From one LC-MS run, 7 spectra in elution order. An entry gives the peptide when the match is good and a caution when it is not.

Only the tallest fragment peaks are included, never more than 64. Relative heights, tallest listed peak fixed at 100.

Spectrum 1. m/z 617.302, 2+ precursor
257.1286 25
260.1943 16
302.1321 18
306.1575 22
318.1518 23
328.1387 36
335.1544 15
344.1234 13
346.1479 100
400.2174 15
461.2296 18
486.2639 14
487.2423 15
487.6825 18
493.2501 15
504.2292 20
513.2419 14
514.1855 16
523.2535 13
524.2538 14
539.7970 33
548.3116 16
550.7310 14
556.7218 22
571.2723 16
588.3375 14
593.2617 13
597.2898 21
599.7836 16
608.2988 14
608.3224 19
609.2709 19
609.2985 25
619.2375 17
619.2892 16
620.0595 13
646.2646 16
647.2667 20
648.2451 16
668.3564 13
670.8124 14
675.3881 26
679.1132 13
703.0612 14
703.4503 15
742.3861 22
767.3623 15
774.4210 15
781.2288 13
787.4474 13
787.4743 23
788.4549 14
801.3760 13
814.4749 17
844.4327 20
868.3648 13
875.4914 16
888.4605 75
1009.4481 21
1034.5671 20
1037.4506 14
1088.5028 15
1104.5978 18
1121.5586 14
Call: no confident match

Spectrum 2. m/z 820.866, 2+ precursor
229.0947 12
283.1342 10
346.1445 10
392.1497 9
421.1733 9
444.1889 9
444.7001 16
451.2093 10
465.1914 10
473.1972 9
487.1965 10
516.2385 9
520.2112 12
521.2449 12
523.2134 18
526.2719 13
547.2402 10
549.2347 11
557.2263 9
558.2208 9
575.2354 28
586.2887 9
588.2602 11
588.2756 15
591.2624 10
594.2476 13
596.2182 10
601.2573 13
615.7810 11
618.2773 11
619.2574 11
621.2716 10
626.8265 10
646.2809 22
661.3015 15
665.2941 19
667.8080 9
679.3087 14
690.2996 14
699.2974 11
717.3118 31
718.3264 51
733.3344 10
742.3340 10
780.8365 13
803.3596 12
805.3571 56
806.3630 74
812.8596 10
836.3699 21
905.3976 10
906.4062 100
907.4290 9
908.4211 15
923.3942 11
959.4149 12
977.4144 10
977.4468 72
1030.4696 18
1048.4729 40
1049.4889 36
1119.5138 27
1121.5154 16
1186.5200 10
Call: GTSFEAAATSGGT[Dehydrated]ASSEK (confidence 0.30) / something else (confidence 0.70)
Ion assignments:
906.41 y10
977.45 y11
805.36 y9
718.33 y8
1048.47 y12
717.31 b8-H2O
575.24 b6-H2O
1119.51 y13
646.28 b7-H2O
836.37 b9
1030.47 y12-H2O
444.70 y10-H2O²⁺
661.30 y7
521.24 y5
959.41 y11-H2O
615.78 y14-H2O²⁺
923.39 b10
465.19 TSFE internal
905.40 b10-H2O

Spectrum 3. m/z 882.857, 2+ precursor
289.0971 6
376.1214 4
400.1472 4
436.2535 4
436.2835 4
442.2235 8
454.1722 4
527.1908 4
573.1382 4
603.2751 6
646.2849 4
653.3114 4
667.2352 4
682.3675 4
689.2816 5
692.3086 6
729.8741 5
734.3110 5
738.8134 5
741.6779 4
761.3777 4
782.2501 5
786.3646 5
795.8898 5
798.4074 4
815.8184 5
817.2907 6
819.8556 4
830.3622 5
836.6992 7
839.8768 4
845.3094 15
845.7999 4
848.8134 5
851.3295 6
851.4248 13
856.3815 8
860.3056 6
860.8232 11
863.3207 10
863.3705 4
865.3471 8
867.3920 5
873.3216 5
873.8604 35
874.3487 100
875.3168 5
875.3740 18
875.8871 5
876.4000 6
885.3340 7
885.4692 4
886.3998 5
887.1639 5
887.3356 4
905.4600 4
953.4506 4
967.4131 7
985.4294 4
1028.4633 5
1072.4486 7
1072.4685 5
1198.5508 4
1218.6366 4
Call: QC[Carbamidomethyl]SVSMSEHEANTER (confidence 0.40) / something else (confidence 0.60)
Ion assignments:
874.35 prec-NH3²⁺
873.86 prec-H2O²⁺
856.38 y7
967.41 y8-H2O
289.10 b2
738.81 y13²⁺
1072.47 y9
985.43 y8
376.12 b3

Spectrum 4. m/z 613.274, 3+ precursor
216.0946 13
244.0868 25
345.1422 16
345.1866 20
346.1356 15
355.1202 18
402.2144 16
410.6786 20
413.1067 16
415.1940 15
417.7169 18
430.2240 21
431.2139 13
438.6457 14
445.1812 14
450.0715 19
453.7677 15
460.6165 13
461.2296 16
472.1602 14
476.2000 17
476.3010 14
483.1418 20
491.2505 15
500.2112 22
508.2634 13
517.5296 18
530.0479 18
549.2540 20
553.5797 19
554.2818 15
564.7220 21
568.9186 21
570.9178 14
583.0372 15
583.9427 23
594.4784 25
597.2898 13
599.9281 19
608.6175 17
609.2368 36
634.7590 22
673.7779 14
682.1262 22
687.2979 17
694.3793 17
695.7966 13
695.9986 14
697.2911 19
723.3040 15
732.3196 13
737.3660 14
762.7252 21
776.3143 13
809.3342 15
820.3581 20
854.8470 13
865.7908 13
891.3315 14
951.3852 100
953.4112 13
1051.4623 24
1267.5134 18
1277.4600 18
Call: ITENIGC[Carbamidomethyl]VMT[Dehydrated]GMTADSR (confidence 0.25) / something else (confidence 0.75)
Ion assignments:
951.39 y9
549.25 y5
820.36 y8
410.68 y8²⁺
1267.51 y12
476.20 y9²⁺
554.28 b5-NH3
216.09 y4-NH3²⁺

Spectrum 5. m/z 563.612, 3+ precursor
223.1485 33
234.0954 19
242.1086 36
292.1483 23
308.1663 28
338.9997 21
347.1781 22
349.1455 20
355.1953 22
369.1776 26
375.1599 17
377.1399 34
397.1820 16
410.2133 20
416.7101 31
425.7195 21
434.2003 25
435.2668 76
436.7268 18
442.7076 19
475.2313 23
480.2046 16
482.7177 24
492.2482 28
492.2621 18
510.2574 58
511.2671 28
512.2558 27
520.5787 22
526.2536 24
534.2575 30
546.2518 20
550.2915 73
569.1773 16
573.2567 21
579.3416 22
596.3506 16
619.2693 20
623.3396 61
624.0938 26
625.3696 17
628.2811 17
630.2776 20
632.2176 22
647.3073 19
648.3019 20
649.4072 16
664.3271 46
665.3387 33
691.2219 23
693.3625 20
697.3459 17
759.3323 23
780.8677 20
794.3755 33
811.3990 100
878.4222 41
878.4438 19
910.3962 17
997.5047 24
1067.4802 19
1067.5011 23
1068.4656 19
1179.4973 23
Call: LHGTTLAS[Dehydrated]DFNDFIR (confidence 0.20) / LHGTTLASD[Dehydrated]FNDFIR (confidence 0.15) / something else (confidence 0.65)
These differ only in where the modification sits.
Ion assignments (top candidate):
811.40 y6
435.27 y3
550.29 y4
623.34 b6
510.26 b5
664.33 y5
377.14 DFN internal
794.38 y6-NH3
223.15 a2
308.17 b3
355.20 TLAS[Dehydrated] internal
619.27 b12-NH3²⁺
647.31 y5-NH3
878.44 b9
492.26 b5-H2O

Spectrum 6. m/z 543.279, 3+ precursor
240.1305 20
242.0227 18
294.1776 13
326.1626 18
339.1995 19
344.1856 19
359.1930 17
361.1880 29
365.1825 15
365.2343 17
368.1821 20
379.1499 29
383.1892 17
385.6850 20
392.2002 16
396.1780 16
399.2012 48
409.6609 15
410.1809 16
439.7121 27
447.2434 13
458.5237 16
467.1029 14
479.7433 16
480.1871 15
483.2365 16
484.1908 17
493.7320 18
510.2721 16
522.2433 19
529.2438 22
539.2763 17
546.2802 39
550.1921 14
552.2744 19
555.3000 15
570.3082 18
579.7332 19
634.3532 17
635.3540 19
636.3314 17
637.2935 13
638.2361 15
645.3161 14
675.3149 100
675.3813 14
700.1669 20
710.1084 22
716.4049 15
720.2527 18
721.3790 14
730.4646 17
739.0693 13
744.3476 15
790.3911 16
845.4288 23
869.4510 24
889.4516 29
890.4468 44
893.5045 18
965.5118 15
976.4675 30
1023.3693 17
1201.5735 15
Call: GS[Dehydrated]LVAELSTIEFSHR (confidence 0.80) / something else (confidence 0.20)
Ion assignments:
675.31 y5
399.20 y3
546.28 y4
976.47 y8
889.45 y7
529.24 y4-NH3
240.13 b3
339.20 b4
634.35 b7-H2O
636.33 y11-H2O²⁺
539.28 b6
479.74 y8-H2O²⁺
1201.57 y10-NH3
721.38 b8-H2O
645.32 y11²⁺

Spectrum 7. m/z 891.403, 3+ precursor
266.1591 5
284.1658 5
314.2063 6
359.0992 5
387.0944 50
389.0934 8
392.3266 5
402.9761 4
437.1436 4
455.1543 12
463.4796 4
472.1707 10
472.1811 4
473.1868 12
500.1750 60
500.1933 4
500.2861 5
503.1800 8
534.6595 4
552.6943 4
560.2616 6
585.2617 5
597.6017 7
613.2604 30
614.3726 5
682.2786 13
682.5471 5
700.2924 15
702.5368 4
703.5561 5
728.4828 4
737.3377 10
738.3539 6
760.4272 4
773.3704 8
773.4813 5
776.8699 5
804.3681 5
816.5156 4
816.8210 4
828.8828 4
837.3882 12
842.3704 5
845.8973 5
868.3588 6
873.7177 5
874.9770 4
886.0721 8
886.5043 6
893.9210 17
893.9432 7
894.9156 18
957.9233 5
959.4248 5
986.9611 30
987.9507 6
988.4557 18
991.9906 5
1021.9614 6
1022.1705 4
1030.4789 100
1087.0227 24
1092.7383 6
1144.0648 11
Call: C[Carbamidomethyl]N[Ammonia-loss]ELLSWLEANQLAEKDEFDHK (confidence 0.40) / something else (confidence 0.60)
Ion assignments:
1030.48 y17²⁺
500.18 b4
387.09 b3
986.96 y16²⁺
613.26 b5
1087.02 y18²⁺
700.29 b6
682.28 b6-H2O
837.39 y14²⁺
737.34 y12²⁺
893.94 y15²⁺
868.36 b7-H2O
1021.96 y17-NH3²⁺
314.21 LLS internal
284.17 y2
359.10 a3
266.16 y2-H2O
500.29 LLSW internal
585.26 a5
828.88 y14-NH3²⁺
472.18 a4

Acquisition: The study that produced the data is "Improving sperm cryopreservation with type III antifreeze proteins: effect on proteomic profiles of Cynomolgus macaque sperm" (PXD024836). Conditions of this sample: organism: Macaca fascicularis; material: sperm. Proteolytic enzyme: trypsin. Tandem mass spectra were obtained on timsTOF Pro.